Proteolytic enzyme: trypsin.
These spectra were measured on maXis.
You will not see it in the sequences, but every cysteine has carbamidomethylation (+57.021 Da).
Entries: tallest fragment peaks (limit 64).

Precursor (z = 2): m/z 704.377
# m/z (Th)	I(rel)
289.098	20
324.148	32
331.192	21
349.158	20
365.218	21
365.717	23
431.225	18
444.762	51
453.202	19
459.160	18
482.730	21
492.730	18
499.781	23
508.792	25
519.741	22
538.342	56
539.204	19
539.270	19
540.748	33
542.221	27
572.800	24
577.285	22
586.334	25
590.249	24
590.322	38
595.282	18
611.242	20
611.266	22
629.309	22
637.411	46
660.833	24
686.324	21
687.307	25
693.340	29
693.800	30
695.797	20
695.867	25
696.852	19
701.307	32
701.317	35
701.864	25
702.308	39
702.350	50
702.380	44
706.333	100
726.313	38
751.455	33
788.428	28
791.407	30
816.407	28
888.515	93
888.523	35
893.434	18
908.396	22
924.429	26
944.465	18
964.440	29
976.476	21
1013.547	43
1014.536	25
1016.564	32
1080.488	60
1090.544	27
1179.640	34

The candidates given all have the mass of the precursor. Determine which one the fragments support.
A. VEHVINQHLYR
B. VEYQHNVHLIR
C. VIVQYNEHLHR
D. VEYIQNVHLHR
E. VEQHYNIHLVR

Choice B, VEYQHNVHLIR. Ion matches (b and y): 2 for A, 9 for B, 0 for C, 5 for D and 4 for E.

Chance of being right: 99%
Interpreted peaks: y7++ at 444.762 | y8++ at 508.792 | y4 at 538.342 | y9++ at 590.322 | y5 at 637.411 | prec-NH3++ at 695.867 | y6 at 751.455 | y7 at 888.515 | y8 at 1016.564 | y9 at 1179.640